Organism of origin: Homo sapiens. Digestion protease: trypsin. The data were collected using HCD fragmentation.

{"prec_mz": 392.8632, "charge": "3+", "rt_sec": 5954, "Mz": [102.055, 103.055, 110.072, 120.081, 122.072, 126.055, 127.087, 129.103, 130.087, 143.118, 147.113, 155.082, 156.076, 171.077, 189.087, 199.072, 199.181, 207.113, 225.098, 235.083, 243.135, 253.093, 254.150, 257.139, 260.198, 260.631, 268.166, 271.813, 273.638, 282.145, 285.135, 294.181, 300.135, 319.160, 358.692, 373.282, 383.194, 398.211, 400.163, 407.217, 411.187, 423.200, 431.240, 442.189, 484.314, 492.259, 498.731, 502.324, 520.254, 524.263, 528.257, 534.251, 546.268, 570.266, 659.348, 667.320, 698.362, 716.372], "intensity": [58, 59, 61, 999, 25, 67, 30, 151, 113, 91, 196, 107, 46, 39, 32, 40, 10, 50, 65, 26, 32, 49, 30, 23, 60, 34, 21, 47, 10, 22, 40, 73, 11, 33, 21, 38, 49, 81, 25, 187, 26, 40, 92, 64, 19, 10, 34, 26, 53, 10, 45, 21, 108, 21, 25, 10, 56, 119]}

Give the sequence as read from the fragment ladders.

Precursor m/z 392.8632, charge 3+, neutral mass 1175.568 Da.

The y ladder begins at 19.018 (water plus a proton) and is read from the C-terminus:
y1 147.113: +128.095 = K
y2 294.181: +147.068 = F
y3 431.240: +137.059 = H
y4 546.268: +115.028 = possibly D
y5 659.348: +113.080 = L/I
y6 716.372: +57.024 = G
Remaining mass between the last y ion and MH+: 460.20 = an unread stretch

The steps fix <460.20>GL<115.028>HFK, where a mass stands for residues that they leave open. L stands for leucine or isoleucine, which have the same mass.

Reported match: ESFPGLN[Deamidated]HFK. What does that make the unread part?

The gap of 460.20 is ESFP, calculated 460.196.
The gap of 115.028 is N[Deamidated], calculated 115.027.
Total: 1175.561 Da calculated, 1175.568 Da from the precursor.

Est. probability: 0.99
Fragment ions: [(102.055, "a(1)"), (110.072, "imm H"), (120.081, "imm F"), (127.087, "int PG-CO"), (129.103, "y(1)-H2O"), (130.087, "y(1)-NH3"), (147.113, "y(1)"), (155.082, "int PG"), (189.087, "a(2)"), (199.072, "b(2)-H2O"), (225.098, "int N[Deamidated]H-CO"), (253.093, "int N[Deamidated]H"), (257.139, "int HF-CO"), (268.166, "int PGL"), (271.813, "y(7)+++"), (273.638, "y(4)++"), (285.135, "int HF"), (294.181, "y(2)"), (358.692, "y(6)++"), (383.194, "int PGLN[Deamidated]"), (400.163, "int N[Deamidated]HF"), (407.217, "y(7)++"), (423.200, "int GLN[Deamidated]H"), (431.240, "y(3)"), (520.254, "int PGLN[Deamidated]H"), (524.263, "y(9)++"), (528.257, "y(4)-H2O"), (546.268, "y(4)"), (659.348, "y(5)"), (667.320, "int PGLN[Deamidated]HF"), (716.372, "y(6)")]